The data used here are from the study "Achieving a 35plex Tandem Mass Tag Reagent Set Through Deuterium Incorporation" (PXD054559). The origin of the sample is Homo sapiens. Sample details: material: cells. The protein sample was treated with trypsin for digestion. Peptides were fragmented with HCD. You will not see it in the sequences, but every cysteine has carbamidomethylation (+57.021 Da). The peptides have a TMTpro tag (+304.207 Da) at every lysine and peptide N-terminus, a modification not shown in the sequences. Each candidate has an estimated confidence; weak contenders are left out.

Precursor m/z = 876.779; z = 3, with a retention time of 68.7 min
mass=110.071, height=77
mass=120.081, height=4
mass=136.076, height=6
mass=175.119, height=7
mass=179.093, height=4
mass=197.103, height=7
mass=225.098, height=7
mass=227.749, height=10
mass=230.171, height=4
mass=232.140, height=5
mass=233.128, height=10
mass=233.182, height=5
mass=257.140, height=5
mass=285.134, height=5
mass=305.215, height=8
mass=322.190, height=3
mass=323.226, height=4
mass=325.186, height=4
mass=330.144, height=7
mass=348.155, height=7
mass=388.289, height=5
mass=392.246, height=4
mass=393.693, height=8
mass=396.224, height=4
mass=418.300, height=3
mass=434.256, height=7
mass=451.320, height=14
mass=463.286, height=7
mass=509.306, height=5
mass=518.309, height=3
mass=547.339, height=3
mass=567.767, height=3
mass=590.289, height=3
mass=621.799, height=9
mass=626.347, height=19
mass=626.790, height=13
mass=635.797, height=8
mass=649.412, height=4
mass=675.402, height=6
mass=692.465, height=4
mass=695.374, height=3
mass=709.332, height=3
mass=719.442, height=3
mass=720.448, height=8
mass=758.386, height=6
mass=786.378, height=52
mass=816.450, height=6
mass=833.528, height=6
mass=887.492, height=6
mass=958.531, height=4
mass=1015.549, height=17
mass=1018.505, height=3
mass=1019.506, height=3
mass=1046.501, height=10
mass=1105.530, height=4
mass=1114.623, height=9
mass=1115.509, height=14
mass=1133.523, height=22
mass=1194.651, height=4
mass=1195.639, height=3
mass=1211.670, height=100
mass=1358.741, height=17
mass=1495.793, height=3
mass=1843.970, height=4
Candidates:
#1 SAYCPYSHFPVGAALLTQEGR (confident)
Modified residues: only the fixed ones; Chemical formula: C112[13C]7H179N29[15N]2O34S; Backbone bonds with an ion: 16 of 20
Interpreted peaks: 1211.670: y_12, 110.071: H immonium, 786.378: b_4, 1133.523: b_7, 626.347: b_3, 1358.741: y_13, 1015.549: y_10, 1115.509: b_7-H2O, 626.790: b_8-H2O^2+, 1046.501: b_6, 1114.623: y_11, 635.797: b_8^2+, 305.215: whole tag, 175.119: y_1, 330.144: int. PYS-H2O, 463.286: b_2, 225.098: int. SH, 348.155: int. PYS, 197.103: int. SH-CO, 136.076: Y immonium, 758.386: a_4, 816.450: y_7, 887.492: y_8, 257.140: int. HF-CO, 509.306: int. PVGAAL, 232.140: y_2, 285.134: int. HF, 1194.651: y_12-NH3, 396.224: int. PVGAA, 1105.530: a_7, 958.531: y_9, 120.081: F immonium, 325.186: int. PVGA, 392.246: b_1, 1495.793: y_14, 590.289: y_5, 1019.506: a_6 iso1, 1018.505: a_6, 709.332: b_9^2+